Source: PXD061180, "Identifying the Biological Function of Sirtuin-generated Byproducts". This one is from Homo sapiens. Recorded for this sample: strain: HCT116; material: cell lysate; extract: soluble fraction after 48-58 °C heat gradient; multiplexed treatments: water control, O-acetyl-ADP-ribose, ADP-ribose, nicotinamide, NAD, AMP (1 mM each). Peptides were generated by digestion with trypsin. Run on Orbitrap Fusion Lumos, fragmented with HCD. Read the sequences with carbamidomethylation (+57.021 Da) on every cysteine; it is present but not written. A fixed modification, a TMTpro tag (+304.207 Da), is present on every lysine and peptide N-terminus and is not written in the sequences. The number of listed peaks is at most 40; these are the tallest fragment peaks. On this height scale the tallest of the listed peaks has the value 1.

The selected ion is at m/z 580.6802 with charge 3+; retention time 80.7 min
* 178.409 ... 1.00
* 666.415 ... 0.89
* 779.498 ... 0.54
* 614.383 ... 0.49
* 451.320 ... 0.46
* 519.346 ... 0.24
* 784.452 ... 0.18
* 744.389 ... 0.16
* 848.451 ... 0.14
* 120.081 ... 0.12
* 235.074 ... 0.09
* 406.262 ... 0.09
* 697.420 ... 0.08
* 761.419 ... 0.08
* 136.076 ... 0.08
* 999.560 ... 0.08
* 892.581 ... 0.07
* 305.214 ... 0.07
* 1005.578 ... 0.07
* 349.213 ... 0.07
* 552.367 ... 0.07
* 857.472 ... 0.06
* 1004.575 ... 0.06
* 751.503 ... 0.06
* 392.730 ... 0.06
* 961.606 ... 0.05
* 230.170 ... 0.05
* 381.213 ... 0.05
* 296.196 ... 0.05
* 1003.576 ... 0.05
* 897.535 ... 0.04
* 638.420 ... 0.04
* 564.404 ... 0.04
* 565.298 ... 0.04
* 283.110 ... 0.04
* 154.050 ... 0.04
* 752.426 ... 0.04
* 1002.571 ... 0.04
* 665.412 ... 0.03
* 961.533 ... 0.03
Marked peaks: y1 +K = 451.320, y2 +Y = 614.383, y3 +M[Oxidation] = 761.419, y3 2+ = 381.213, y4 +S = 848.451, y5 +I = 961.533, b1 +T = 406.262, b2 +I = 519.346, b3 +F = 666.415, b4 +I = 779.498, b5 +I = 892.581, y3-CH4SO = 697.420, y3-NH3 = 744.389, y3-CH4SO 2+ = 349.213, y4-CH4SO = 784.452, y5-CH4SO = 897.535, b6-H2O = 961.606, a3 = 638.420, a4 = 751.503, SM[Oxidation] internal = 235.074, immonium F = 120.081, immonium Y = 136.076, intact tag = 305.214
First choice: TIFIISM[Oxidation]YK (confidence 0.99)
Modified residues: oxidation on M7 | Share of listed intensity explained: 70% | Bonds covered: 8 of 8 | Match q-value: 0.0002 | Protein: Interleukin-18 (IL18, Q14116) | Residues whose order the peaks leave open: none